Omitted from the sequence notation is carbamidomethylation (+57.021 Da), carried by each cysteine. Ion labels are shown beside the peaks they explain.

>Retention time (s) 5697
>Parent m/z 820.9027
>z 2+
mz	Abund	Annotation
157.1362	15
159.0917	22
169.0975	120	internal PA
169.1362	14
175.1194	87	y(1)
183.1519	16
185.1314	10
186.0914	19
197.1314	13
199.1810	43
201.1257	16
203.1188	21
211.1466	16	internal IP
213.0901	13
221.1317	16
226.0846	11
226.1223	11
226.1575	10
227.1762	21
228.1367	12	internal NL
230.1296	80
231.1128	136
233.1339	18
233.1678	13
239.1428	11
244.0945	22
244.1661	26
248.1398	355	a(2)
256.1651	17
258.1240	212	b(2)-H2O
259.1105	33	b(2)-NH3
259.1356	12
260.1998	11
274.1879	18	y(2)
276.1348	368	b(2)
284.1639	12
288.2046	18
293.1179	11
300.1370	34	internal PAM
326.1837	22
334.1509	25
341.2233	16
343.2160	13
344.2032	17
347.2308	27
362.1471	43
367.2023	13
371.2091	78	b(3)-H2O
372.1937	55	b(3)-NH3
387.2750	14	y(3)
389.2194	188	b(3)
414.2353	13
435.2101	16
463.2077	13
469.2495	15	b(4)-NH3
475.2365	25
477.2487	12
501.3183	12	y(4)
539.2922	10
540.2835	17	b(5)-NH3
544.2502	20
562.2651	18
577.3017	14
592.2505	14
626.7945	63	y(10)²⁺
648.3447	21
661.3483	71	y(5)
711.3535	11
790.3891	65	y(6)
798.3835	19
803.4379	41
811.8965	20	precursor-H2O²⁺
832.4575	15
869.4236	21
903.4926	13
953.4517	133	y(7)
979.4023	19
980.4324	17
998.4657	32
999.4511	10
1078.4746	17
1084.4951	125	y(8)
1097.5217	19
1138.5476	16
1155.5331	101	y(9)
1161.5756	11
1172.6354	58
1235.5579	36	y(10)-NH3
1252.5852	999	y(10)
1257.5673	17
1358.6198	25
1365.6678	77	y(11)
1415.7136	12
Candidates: {"QFIPAMYECNLVR": "almost certain"}
Mods: only the fixed ones; Formula: C73H113N19O20S2; Theoretical neutral mass: 1639.7851 Da; Bond coverage: 11 of 12; Protein: TATA-binding protein interacting (TIP20) domain-containing protein (A0A8R2GDZ6); Location: 576-588; Protein's organism: Bombyx mori; Measured neutral mass: 1639.791 Da; Residues whose order the peaks leave open: Q1-F2

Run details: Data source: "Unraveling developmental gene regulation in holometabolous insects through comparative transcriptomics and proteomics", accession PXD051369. The origin of the sample is Bombyx mori. Conditions of this sample: material: whole animal; time: pupa, day 3 post-pupation; stage: pupa. The protease used was trypsin. Spectra were acquired by HCD fragmentation; the instrument was Orbitrap Exploris 480.